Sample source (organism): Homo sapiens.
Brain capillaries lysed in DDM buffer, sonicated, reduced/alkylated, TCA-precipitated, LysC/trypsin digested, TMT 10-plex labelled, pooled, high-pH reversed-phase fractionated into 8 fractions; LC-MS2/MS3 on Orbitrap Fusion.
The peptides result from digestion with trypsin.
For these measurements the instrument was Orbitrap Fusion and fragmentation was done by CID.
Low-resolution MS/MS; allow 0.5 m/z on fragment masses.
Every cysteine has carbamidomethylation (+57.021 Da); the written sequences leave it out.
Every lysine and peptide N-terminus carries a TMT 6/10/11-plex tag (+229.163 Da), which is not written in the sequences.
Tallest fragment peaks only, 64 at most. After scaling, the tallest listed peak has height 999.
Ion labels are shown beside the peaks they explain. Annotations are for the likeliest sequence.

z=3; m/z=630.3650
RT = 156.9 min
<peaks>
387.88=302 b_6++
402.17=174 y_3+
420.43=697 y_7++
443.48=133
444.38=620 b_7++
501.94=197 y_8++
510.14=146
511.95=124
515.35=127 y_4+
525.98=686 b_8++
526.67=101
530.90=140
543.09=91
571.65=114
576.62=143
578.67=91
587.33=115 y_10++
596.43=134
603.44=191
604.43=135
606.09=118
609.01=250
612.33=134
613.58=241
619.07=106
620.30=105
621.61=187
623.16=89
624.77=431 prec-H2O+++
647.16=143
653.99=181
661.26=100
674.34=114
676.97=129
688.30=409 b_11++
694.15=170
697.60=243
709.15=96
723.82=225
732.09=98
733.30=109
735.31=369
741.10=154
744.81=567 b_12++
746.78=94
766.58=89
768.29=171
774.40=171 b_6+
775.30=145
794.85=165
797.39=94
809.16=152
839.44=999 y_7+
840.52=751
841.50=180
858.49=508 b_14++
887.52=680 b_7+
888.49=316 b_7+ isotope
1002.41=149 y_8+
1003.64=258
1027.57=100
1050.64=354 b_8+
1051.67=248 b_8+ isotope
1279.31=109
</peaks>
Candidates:
1) GVLM[Oxidation]AGLYPNLIQVR	90%
Molecular formula: C83[13C]4H146N21[15N]O22S; Explained intensity: 52%; Cleavages seen: 7 of 14; Source protein: ATP-dependent RNA helicase DHX30 (DHX30, Q7L2E3); Location: 1017-1031; Species: Homo sapiens; Measured neutral mass: 1888.073 Da; Order taken from the database: G1-A5, P9-L11, Q13-V14